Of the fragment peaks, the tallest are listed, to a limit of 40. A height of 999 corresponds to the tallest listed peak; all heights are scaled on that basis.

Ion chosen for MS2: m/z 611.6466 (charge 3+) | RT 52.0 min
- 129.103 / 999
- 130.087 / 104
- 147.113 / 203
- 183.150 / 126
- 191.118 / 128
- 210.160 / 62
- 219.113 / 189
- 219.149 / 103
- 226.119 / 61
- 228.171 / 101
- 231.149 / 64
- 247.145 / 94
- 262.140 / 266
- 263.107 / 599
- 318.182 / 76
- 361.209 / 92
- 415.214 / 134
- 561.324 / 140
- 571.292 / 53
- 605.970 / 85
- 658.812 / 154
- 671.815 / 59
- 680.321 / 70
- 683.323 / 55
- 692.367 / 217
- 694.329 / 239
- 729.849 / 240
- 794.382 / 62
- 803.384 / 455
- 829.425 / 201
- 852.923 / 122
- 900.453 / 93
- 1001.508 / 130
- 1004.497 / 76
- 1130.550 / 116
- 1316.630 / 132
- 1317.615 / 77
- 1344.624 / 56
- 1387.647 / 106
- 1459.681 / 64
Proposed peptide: KVFAAGEETAHMSLVDK, probability 0.99
Modified residues: none | Molecular formula: C80H129N21O26S | Calculated monoisotopic mass: 1831.9138 Da | Matched intensity: 83% | Bonds covered: 15 of 16 | Protein's organism: Homo sapiens | Order not shown by the fragments: G6-E7
Labelled peaks:
- 129.103 / 999 (y1-18)
- 130.087 / 104 (y1-17)
- 147.113 / 203 (y1)
- 183.150 / 126 (?)
- 191.118 / 128 (FA-28 internal)
- 210.160 / 62 (b2-18)
- 219.113 / 189 (FA internal)
- 219.149 / 103 (VF-28 internal)
- 226.119 / 61 (?)
- 228.171 / 101 (b2)
- 231.149 / 64 (?)
- 247.145 / 94 (VF internal)
- 262.140 / 266 (y2)
- 263.107 / 599 (?)
- 318.182 / 76 (VFA internal)
- 361.209 / 92 (y3)
- 415.214 / 134 (y7^2)
- 561.324 / 140 (y5)
- 571.292 / 53 (b11^2)
- 605.970 / 85 (prec-17^3)
- 658.812 / 154 (y12^2)
- 671.815 / 59 (b13-17^2)
- 680.321 / 70 (b13^2)
- 683.323 / 55 (?)
- 692.367 / 217 (y6)
- 694.329 / 239 (y13^2)
- 729.849 / 240 (y14^2)
- 794.382 / 62 (y15-18^2)
- 803.384 / 455 (y15^2)
- 829.425 / 201 (y7)
- 852.923 / 122 (y16^2)
- 900.453 / 93 (y8)
- 1001.508 / 130 (y9)
- 1004.497 / 76 (b10)
- 1130.550 / 116 (y10)
- 1316.630 / 132 (y12)
- 1317.615 / 77 (?)
- 1344.624 / 56 (?)
- 1387.647 / 106 (y13)
- 1459.681 / 64 (?)

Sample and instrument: This one is from Homo sapiens. Sample conditions: treatment: SP1 motif DNA; method: label-free. Proteins were proteolysed with trypsin. Fragmentation mode: HCD.